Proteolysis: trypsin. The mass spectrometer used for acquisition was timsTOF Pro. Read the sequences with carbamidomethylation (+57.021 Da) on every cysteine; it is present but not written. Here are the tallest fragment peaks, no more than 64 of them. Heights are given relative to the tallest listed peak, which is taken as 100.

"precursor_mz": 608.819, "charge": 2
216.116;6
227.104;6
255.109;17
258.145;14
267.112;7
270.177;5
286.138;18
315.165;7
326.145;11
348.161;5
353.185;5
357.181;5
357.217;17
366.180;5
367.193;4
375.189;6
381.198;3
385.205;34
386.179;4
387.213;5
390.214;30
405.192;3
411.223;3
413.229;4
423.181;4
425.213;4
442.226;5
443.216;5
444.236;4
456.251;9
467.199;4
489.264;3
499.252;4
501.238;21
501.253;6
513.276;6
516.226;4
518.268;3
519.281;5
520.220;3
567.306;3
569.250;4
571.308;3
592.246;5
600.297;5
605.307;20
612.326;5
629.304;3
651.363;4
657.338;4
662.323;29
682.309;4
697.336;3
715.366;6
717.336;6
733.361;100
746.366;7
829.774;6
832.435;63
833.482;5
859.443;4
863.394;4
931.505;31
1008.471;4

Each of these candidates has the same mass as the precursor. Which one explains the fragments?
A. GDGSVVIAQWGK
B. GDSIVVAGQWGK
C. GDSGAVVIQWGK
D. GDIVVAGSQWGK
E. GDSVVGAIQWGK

D, peptide GDIVVAGSQWGK.

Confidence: secure
Explained peaks: 258.145 (a3), 286.138 (b3), 315.165 (int(VAGS)), 367.193 (b4-H2O), 385.205 (b4), 390.214 (y3), 501.253 (y4-NH3), 518.268 (y4), 571.308 (y11-H2O²⁺), 600.297 (p-NH3²⁺), 605.307 (y5), 612.326 (b7), 662.323 (y6), 715.366 (y7-H2O), 733.361 (y7), 832.435 (y8), 931.505 (y9)